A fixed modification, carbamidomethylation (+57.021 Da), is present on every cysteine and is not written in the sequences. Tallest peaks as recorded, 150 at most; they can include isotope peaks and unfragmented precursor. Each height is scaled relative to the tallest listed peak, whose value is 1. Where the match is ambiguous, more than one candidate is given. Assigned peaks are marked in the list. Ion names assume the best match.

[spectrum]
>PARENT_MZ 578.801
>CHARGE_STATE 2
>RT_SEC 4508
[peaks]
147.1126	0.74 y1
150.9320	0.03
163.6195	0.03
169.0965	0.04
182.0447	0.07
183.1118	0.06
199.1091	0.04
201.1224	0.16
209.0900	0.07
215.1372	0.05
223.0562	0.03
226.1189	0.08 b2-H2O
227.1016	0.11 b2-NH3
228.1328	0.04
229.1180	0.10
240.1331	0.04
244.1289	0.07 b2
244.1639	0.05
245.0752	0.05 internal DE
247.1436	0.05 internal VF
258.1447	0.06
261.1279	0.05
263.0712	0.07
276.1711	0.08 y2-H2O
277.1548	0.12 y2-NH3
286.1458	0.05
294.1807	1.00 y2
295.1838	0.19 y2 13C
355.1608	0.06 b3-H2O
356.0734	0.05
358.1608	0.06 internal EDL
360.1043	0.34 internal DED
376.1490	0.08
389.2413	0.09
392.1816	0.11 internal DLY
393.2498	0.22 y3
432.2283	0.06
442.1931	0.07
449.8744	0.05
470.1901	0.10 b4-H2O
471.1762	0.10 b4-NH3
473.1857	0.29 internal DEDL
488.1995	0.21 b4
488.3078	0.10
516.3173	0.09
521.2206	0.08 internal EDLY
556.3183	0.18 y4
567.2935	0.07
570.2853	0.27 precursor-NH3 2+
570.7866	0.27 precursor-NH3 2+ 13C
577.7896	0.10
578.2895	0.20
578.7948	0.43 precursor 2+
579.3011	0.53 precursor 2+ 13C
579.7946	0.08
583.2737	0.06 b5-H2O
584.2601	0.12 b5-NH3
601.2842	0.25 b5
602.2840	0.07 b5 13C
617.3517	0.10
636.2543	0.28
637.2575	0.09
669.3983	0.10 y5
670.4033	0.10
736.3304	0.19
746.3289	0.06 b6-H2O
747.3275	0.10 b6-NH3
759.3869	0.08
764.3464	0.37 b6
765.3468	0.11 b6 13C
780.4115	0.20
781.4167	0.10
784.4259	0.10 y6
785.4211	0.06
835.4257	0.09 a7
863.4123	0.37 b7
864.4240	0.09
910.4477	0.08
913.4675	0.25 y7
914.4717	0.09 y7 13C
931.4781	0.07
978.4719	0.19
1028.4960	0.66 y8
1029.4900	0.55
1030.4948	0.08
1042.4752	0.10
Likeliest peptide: KDEDLYVFK 99%
Modifications: none
Formula: C54H81N11O17
Theoretical neutral mass: 1155.5812 Da
Explained intensity: 66%
Bond coverage: 8 of 8
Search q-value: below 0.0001
Probably co-isolated: LDM(ox)YEVIEK (2+), giving b2 229.12, y3 389.24, y4 488.31, y5 617.35, y6 780.41, y8 1042.48

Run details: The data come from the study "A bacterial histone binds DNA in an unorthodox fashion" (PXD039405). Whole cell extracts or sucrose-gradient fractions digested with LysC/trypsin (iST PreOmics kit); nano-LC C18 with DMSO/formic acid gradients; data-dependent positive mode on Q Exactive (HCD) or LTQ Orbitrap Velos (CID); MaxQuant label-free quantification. Sample details: organism: Bdellovibrio bacteriovorus; material: cells; extract: whole cell extract; method: Q Exactive, HCD, 120 min gradient. Digest: trypsin. Peptides were fragmented with HCD.